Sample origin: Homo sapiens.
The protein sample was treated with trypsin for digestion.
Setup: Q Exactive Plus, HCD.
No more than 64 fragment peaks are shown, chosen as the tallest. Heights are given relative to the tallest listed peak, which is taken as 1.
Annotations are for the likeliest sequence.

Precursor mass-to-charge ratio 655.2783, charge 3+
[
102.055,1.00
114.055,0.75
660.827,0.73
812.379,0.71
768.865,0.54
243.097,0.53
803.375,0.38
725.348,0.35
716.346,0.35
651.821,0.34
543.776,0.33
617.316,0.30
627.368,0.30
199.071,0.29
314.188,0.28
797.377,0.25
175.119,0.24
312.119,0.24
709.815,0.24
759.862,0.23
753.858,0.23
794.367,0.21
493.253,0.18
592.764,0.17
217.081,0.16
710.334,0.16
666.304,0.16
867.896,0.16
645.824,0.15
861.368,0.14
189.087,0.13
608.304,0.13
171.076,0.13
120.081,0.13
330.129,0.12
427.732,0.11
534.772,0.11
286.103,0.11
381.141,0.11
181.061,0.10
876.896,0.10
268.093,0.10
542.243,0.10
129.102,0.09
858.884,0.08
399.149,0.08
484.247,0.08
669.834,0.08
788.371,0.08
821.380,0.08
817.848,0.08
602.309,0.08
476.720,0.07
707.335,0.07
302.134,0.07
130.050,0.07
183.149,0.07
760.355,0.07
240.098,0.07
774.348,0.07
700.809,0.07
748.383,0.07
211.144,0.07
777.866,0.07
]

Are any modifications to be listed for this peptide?
Yes. To be listed: acetylation on the N-terminus and phosphorylation on S12.

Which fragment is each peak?
102.055 imm E | 114.055 b1 | 120.081 imm F | 175.119 y1 | 189.087 ES-CO internal | 199.071 ES-H2O internal | 217.081 ES internal | 243.097 b2 | 302.134 a3 | 312.119 b3-H2O | 314.188 y5++ | 330.129 b3 | 399.149 b4-H2O | 427.732 y8-H3PO4++ | 476.720 y8++ | 493.253 y9-H3PO4++ | 542.243 y9++ | 543.776 y10-H3PO4++ | 592.764 y10++ | 617.316 y11-H3PO4++ | 627.368 y5 | 660.827 y12-H3PO4++ | 666.304 y11++ | 700.809 y12-H2O++ | 709.815 y12++ | 725.348 y13-H3PO4++ | 768.865 y14-H3PO4++ | 774.348 y13++ | 794.367 y6 | 812.379 y15-H3PO4++ | 817.848 y14++ | 861.368 y15++ | 876.896 y16-H3PO4++

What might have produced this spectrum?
{"[Acetyl]-AESSESFTMASS[Phospho]PAQRR": 0.85, "[Acetyl]-AESSESFTMAS[Phospho]SPAQRR": 0.15}

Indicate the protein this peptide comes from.
DNA replication licensing factor MCM2 (MCM2, P49736), residues 2 to 18.

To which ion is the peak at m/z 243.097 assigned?
The peak at m/z 243.097 comes from b2, that is, the first 2 residues (AE), charge 1+.

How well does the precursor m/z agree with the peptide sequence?
Calculation gives m/z 655.2787, hence an error of -0.6 ppm.